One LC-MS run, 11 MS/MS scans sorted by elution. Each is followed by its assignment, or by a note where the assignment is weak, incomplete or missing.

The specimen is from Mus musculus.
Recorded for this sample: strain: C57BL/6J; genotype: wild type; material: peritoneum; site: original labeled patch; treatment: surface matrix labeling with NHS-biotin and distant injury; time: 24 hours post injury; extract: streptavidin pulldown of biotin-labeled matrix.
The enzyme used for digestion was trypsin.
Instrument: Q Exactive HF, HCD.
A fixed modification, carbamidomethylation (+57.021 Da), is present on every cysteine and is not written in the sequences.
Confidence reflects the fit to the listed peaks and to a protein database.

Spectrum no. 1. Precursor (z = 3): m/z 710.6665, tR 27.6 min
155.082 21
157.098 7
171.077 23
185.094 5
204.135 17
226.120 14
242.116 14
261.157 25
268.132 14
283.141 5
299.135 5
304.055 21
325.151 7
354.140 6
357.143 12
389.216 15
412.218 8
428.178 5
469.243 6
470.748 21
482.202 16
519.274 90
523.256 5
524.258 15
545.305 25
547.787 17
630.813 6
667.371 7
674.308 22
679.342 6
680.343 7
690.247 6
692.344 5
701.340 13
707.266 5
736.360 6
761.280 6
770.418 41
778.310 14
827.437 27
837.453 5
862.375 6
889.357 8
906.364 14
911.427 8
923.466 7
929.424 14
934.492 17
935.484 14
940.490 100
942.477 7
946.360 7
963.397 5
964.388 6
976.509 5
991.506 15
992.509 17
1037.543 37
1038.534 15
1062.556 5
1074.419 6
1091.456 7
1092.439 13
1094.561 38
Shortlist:
1. GAPGPDGNNGAQGPP(ox)GPQGVQGGK, 40%
Peak annotations:
204.14,y2 +GK
261.16,y3 +G
389.22,y4 +Q
545.31,y6 +GV
770.42,y8 +PQ
827.44,y9 +G
940.49,y10 +P(ox)
470.75,y10++
1037.54,y11 +P
519.27,y11++
1094.56,y12 +G
547.79,y12++
226.12,b3 +GAP
283.14,b4 +G
923.47,y10-NH3
155.08,int(PG)
157.10,int(GV)
171.08,int(P(ox)G)
268.13,int(GPP(ox))
325.15,int(GPP(ox)G)

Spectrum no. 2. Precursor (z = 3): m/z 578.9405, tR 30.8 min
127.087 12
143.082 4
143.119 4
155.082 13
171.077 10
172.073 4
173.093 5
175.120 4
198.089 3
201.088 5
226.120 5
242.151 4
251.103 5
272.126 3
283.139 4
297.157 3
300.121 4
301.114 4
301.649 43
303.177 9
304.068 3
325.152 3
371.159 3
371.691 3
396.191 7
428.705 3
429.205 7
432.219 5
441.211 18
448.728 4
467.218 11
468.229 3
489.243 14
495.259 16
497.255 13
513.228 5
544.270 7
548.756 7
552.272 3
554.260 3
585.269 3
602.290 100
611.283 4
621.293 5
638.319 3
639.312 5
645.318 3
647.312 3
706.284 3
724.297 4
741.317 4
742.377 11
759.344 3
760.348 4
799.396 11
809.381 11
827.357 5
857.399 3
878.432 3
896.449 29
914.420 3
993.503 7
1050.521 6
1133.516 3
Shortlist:
1. NGETGPQGPPGPTGPAGDK picked at isotope +1, 99%
Intensity explained: 24% | Bond coverage: 10 of 18
Peak annotations:
544.27,y6
645.32,y7 +T
742.38,y8 +P
371.69,y8++
799.40,y9 +G
896.45,y10 +P
448.73,y10++
993.50,y11 +P
497.26,y11++
1050.52,y12 +G
638.32,y14++ +PQ
172.07,b2 +NG
301.11,b3 +E
741.32,b8
878.43,y10-H2O
724.30,b8-NH3
226.12,int(GPA)
283.14,int(GPQ)

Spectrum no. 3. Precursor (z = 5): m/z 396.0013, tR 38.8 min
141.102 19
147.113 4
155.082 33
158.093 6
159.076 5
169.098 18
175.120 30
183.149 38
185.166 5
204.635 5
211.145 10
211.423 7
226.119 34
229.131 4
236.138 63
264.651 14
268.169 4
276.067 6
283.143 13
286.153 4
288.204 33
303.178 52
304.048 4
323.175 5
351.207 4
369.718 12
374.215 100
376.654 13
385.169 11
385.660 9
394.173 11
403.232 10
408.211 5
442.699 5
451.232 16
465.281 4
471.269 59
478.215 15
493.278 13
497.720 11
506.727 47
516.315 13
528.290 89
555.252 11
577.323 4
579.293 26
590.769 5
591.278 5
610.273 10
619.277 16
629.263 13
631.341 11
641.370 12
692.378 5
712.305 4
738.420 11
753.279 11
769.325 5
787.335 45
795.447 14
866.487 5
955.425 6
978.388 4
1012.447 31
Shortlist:
1. NGDRGETGPAGPAGPIGPAGAR picked at isotope +1, 99%
Intensity explained: 83% | Bond coverage: 14 of 21
Peak annotations:
175.12,y1 +R
303.18,y3 +GA
374.22,y4 +A
471.27,y5 +P
236.14,y5++
528.29,y6 +G
264.65,y6++
641.37,y7 +I
738.42,y8 +P
369.72,y8++
795.45,y9 +G
866.49,y10 +A
629.26,b6
787.34,b8 +TG
394.17,b8++
442.70,b9++ +P
955.43,b10 +A
478.22,b10++
1012.45,b11 +G
506.73,b11++
555.25,b12++ +P
590.77,b13++ +A
619.28,b14++ +G
158.09,y1-NH3
229.13,y2-NH3
286.15,y3-NH3
712.31,b7-H2O
769.33,b8-H2O
385.17,b8-H2O++
385.66,b8-NH3++
497.72,b11-H2O++
610.27,b14-H2O++
141.10,int(PA-CO)
155.08,int(GP)
159.08,int(TG)
169.10,int(PA)
183.15,int(PI-CO)
211.15,int(PI)
226.12,int(GPA)
283.14,int(GPAG)
451.23,int(PAGPAG)
493.28,int(PAGPIG)

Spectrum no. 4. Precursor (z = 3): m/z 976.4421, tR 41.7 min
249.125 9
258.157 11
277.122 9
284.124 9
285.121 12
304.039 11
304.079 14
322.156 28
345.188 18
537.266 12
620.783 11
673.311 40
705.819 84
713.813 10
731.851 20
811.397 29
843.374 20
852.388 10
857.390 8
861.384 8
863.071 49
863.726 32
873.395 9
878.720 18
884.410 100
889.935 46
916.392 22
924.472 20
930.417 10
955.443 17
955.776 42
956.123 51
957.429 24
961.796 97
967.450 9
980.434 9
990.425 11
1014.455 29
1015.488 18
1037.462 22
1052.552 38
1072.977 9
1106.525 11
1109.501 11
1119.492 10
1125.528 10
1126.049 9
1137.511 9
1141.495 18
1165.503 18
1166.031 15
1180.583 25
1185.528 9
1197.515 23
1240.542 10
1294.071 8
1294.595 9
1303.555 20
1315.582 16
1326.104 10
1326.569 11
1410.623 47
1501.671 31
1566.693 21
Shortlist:
1. GP(ox)P(ox)GPVGPP(ox)GSNGP(ox)VGEP(ox)GPEGPAGNDGTP(ox)GR, 35%
Peak annotations:
345.19,y3 +P(ox)GR
957.43,y10
1014.46,y11 +G
1240.54,y13 +PE
620.78,y13++
1410.62,y15 +P(ox)G
705.82,y15++
990.43,y21++
1294.07,y28++
284.12,b3 +GP(ox)P(ox)
537.27,b6 +GPV
1119.49,b13
843.37,y9-NH3
930.42,b11-H2O
285.12,int(NGP(ox))

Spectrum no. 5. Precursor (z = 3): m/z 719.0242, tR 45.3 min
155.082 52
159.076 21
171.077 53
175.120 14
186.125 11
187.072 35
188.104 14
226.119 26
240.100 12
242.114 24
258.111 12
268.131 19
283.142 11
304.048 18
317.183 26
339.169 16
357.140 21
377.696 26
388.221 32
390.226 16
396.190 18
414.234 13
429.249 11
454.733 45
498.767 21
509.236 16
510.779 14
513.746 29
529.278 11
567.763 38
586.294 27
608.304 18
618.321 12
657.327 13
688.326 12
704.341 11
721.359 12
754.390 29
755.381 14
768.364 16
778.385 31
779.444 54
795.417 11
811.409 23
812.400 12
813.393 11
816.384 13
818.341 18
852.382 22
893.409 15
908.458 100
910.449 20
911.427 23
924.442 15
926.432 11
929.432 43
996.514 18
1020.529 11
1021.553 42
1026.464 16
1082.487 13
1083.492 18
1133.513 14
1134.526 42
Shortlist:
1. GPLGKP(ox)GLPGMP(ox)GADGPP(ox)GHP(ox)GK, 15%
2. GPLGKPGLP(ox)GMP(ox)GADGPP(ox)GHP(ox)GK, 15%
Localization is not certain.
Peak annotations (first sequence):
317.18,y3 +P(ox)GK
721.36,y7
778.39,y8 +G
893.41,y9 +D
1134.53,y12 +P(ox)GA
567.76,y12++
155.08,b2 +GP
1021.55,b11
186.13,y2-H2O
704.34,y7-NH3
911.43,b20-NH3++
242.11,int(P(ox)GA)
268.13,int(GPP(ox))
357.14,int(P(ox)GAD)

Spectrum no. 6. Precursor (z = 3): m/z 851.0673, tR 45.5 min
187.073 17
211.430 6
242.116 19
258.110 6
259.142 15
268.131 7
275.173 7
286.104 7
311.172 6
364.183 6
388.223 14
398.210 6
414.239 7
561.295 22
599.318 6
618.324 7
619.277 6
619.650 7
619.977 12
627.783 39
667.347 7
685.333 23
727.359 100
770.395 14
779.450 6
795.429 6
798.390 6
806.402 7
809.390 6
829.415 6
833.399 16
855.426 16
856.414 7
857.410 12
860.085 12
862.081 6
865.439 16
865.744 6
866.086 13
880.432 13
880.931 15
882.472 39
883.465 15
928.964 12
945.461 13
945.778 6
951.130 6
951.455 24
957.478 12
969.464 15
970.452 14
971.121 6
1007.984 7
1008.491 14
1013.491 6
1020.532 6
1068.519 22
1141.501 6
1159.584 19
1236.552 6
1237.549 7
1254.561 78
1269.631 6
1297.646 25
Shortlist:
1. GETGAP(ox)GLKGENGLP(ox)GDNGAP(ox)GPMGPR, 30%
Peak annotations:
727.36,y7
364.18,y7++
798.39,y8 +A
855.43,y9 +G
969.46,y10 +N
1141.50,y12 +GD
1254.56,y13 +P(ox)
627.78,y13++
1068.52,y22++
187.07,b2 +GE
1013.49,b11
1297.65,b14 +NGL
1236.55,y13-H2O
1237.55,y13-NH3
619.28,y13-NH3++
242.12,int(GAP(ox))
268.13,int(P(ox)GP)
286.10,int(P(ox)GD)

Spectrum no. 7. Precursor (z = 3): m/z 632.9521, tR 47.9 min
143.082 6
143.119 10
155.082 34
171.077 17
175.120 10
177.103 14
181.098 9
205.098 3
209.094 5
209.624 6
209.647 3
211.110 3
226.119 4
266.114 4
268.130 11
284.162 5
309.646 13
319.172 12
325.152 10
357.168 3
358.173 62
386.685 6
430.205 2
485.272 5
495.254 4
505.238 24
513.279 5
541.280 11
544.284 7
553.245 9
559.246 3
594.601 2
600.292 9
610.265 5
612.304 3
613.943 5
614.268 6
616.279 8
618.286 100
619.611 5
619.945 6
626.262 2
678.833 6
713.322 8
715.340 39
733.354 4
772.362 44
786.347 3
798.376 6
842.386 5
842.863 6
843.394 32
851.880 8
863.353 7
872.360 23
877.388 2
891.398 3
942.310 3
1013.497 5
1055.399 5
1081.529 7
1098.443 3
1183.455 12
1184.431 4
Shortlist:
1. GP(ox)P(ox)GP(ox)M(ox)GP(ox)P(ox)GLAGPP(ox)GESGR, 30%
Peak annotations:
175.12,y1 +R
319.17,y3 +SG
505.24,y5 +GE
618.29,y6 +P(ox)
309.65,y6++
715.34,y7 +P
358.17,y7++
772.36,y8 +G
386.69,y8++
843.39,y9 +A
1013.50,y11 +GL
613.94,y19+++
171.08,b2 +GP(ox)
430.21,y4-H2O
713.32,y15-H2O++
266.11,b3-H2O
143.08,a2
155.08,int(GP)
211.11,int(PP(ox))
226.12,int(AGP)
268.13,int(GPP(ox))
284.16,int(P(ox)GL)
325.15,int(GPP(ox)G)

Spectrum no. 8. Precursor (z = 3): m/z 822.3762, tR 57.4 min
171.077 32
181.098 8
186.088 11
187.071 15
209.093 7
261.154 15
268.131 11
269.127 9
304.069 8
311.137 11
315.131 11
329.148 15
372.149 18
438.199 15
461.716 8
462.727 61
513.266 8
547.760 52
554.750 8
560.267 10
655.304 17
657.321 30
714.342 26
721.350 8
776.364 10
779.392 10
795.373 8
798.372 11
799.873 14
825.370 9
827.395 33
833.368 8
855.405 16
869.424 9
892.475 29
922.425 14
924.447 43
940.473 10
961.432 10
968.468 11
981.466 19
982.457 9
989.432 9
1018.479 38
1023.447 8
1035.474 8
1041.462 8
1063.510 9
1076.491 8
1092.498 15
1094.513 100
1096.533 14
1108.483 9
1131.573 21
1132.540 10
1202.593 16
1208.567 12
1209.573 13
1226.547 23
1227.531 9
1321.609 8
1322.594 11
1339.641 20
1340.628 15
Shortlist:
1. GEQGP(ox)P(ox)GP(ox)TGFQGLP(ox)GPP(ox)GPP(ox)GEGGK, 35%
Peak annotations:
261.15,y3 +GGK
560.27,y6 +P(ox)GE
657.32,y7 +P
714.34,y8 +G
827.40,y9 +P(ox)
924.45,y10 +P
462.73,y10++
981.47,y11 +G
1094.51,y12 +P(ox)
547.76,y12++
187.07,b2 +GE
315.13,b3 +Q
372.15,b4 +G
1076.49,y12-H2O
982.46,y21-NH3++
171.08,int(GP(ox))
186.09,int(QG)
268.13,int(P(ox)GP)
329.15,int(GP(ox)TG)
438.20,int(P(ox)GPP(ox)G)

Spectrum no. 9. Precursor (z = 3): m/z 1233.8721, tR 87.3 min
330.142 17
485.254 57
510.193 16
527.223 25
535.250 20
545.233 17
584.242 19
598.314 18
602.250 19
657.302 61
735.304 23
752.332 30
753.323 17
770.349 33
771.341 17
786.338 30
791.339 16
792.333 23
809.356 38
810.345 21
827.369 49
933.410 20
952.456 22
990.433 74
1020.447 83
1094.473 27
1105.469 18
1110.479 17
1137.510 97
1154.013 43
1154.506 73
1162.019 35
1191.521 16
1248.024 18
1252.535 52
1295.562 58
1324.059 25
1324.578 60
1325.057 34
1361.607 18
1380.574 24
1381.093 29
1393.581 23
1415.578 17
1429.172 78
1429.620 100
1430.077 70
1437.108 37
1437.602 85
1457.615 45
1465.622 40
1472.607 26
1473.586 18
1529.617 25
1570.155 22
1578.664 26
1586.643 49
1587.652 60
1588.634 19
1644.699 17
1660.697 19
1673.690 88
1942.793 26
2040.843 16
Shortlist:
1. GSQGSQGPAGP(ox)P(ox)GP(ox)P(ox)GPP(ox)GPP(ox)GVSGGGYDFGFEGDFYR, 55%
2. GSQGSQGPAGP(ox)P(ox)GPP(ox)GP(ox)P(ox)GPP(ox)GVSGGGYDFGFEGDFYR, 5%
Localization is not certain.
Peak annotations (first sequence):
485.25,y3 +FYR
657.30,y5 +GD
786.34,y6 +E
933.41,y7 +F
990.43,y8 +G
1137.51,y9 +F
1252.54,y10 +D
1415.58,y11 +Y
1472.61,y12 +G
1529.62,y13 +G
1586.64,y14 +G
1673.69,y15 +S
1942.79,y18 +P(ox)GV
1020.45,y19++ +P
1105.47,y21++ +P(ox)G
1154.01,y22++ +P
1295.56,y25++ +P(ox)P(ox)G
1324.06,y26++ +G
1380.57,y27++ +P(ox)
1437.11,y28++ +P(ox)
1465.62,y29++ +G
330.14,b4
545.23,b6 +SQ
602.25,b7 +G
770.35,b9 +PA
827.37,b10 +G
1110.48,b13 +P(ox)P(ox)G
1393.58,b16 +P(ox)P(ox)G
1660.70,b19 +PP(ox)G
527.22,b6-H2O
584.24,b7-H2O
752.33,b9-H2O
753.32,b9-NH3
809.36,b10-H2O
810.35,b10-NH3
535.25,int(P(ox)GPP(ox)GP)
1154.51,y22++ isotope
1437.60,y28++ isotope
1587.65,y14 isotope

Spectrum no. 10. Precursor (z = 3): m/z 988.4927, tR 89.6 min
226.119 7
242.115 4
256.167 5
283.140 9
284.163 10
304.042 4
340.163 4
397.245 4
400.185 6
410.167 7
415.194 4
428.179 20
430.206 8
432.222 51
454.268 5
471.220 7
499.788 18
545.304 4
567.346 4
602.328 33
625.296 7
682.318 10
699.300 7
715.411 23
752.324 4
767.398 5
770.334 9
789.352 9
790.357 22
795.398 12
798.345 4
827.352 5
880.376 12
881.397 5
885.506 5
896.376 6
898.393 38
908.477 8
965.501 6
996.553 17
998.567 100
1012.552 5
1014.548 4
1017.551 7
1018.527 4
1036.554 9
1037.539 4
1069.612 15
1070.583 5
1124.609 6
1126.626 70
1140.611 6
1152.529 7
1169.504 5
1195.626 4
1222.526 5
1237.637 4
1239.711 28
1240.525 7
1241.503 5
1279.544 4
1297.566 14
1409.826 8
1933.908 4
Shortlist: not identified

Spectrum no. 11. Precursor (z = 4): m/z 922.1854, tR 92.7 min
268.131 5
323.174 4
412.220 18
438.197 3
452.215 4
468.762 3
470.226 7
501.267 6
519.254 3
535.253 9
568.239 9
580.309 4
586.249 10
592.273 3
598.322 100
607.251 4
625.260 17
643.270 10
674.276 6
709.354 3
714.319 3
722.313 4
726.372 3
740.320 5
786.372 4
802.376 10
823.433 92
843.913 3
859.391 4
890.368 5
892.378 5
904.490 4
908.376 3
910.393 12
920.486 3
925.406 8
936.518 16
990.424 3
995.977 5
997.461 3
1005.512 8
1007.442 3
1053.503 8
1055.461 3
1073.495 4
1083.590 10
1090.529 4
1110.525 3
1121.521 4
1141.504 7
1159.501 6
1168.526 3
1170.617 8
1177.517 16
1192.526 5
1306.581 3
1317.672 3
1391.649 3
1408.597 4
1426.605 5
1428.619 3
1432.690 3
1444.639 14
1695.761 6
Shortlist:
1. TGDSGPAGPP(ox)GPP(ox)GPP(ox)GPPGPPSGGYDFSFLPQPPQEK, 35%
Peak annotations:
501.27,y4
598.32,y5 +P
823.43,y7 +PQ
412.22,y7++
936.52,y8 +L
468.76,y8++
1083.59,y9 +F
1170.62,y10 +S
995.98,y18++
586.25,b7
643.27,b8 +G
740.32,b9 +P
910.39,b11 +P(ox)G
1007.44,b12 +P
1177.52,b14 +P(ox)G
1444.64,b17 +PP(ox)G
1695.76,b20 +PPG
580.31,y5-H2O
709.35,y6-NH3
568.24,b7-H2O
625.26,b8-H2O
722.31,b9-H2O
892.38,b11-H2O
1159.50,b14-H2O
268.13,int(GPP(ox))
323.17,int(PQP)
438.20,int(P(ox)GPP(ox)G)
452.22,int(PPQE)
519.25,int(PP(ox)GPPG)
535.25,int(PP(ox)GPP(ox)G)